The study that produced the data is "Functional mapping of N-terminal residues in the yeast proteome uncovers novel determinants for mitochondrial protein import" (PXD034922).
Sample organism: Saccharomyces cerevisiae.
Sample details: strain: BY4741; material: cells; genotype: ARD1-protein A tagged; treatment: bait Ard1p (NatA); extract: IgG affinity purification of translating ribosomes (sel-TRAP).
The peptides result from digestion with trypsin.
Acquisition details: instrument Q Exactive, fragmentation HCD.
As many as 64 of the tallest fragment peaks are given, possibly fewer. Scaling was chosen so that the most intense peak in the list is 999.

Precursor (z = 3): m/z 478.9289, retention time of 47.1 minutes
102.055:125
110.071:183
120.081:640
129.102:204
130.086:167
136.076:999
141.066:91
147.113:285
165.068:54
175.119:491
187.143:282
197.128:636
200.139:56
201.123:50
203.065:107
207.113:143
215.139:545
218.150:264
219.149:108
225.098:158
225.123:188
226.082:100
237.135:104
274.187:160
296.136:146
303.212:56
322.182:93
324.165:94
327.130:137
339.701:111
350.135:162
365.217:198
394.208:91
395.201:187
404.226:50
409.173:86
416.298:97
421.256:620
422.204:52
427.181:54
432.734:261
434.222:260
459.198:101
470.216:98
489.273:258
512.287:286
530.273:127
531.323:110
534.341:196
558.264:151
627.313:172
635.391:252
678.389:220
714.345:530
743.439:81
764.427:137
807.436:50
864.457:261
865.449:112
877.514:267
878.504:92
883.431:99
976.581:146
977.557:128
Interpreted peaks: 175.12 y(1) +R; 274.19 y(2) +V; 421.26 y(3) +F; 534.34 y(4) +L; 635.39 y(5) +T; 764.43 y(6) +E; 877.51 y(7) +L; 976.58 y(8) +V; 459.20 b(4); 558.26 b(5) +V; 404.23 y(3)-NH3; 883.43 b(8)-H2O; 207.11 a(2); 530.27 a(5); 296.14 internal ASH; 324.17 internal SHV; 395.20 internal ASHV; 102.06 imm(E); 110.07 imm(H); 120.08 imm(F); 136.08 imm(Y)
Peptide matches:
  YASHVLETLFVR: 99%
Mods: none; Formula: C67H103N17O18; Precursor error: -1.3 ppm; Explained intensity: 42%; Taxon: Saccharomyces cerevisiae; Measured neutral mass: 1433.765 Da; Residues the ladder does not order: Y1-H4